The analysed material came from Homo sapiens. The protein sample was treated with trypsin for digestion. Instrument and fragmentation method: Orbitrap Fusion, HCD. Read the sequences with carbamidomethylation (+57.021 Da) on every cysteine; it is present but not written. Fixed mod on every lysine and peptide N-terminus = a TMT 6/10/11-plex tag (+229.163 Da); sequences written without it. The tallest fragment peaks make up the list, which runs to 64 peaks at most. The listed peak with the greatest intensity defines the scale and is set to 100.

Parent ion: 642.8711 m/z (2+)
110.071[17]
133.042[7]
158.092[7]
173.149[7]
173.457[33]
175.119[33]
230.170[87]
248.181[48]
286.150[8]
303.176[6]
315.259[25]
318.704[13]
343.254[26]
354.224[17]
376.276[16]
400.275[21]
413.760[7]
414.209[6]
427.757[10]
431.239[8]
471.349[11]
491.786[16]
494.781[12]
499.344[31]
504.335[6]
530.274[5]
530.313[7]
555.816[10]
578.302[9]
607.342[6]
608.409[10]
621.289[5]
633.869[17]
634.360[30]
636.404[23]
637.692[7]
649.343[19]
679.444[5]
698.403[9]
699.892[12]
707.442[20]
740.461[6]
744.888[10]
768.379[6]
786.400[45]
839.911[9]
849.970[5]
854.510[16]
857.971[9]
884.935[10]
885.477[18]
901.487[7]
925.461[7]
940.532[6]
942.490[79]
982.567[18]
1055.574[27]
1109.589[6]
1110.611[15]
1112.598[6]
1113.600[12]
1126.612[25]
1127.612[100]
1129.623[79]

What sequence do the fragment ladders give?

For precursor m/z 642.8711 and charge 2+: neutral mass 1283.728 Da.

y series, C-terminal end first, starting from the mass of water plus a proton (19.018):
y1 175.119: +156.101 = R
y2 303.176: +128.057 = Q
y3 431.239: +128.063 = Q
y4 578.302: +147.063 = F
y5 649.343: +71.041 = A
y6 786.400: +137.057 = H
y7 885.477: +99.077 = V
y8 942.490: +57.013 = G
The gap from the last y ion to the whole peptide (MH+) is 342.24, which corresponds to L/I with the terminal +229.16

Reading the b ions from the N-terminus, with a proton (1.007) as the start:
b1 343.254: +342.247 = L/I with the terminal +229.16
b2 400.275: +57.021 = G
b3 499.344: +99.069 = V
b4 636.404: +137.060 = H
b5 707.442: +71.038 = A
b6 854.510: +147.068 = F
b7 982.567: +128.057 = Q
From the final b ion to the whole peptide (MH+ minus water): 284.16 = a mass that would fit Q + R

Match: IGVHAFQQR, calculated mass 1283.730 Da. The masses do not tell L from I, so that choice is not read from the ladders.

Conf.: near certain
Explained peaks: imm(H) at 110.071; y1-NH3 at 158.092; y1 at 175.119; cleaved tag at 230.170; y2-NH3 at 286.150; y2 at 303.176; a1 at 315.259; b4++ at 318.704; b1 at 343.254; b5++ at 354.224; b2 at 400.275; y3-NH3 at 414.209; b6++ at 427.757; y3 at 431.239; a3 at 471.349; b7++ at 491.786; b3 at 499.344; b8++ at 555.816; y4 at 578.302; a4 at 608.409; precursor-H2O++ at 633.869; precursor-NH3++ at 634.360; b4 at 636.404; y5 at 649.343; a5 at 679.444; b5 at 707.442; y6 at 786.400; b6 at 854.510; y7 at 885.477; y8-NH3 at 925.461; y8 at 942.490; b7 at 982.567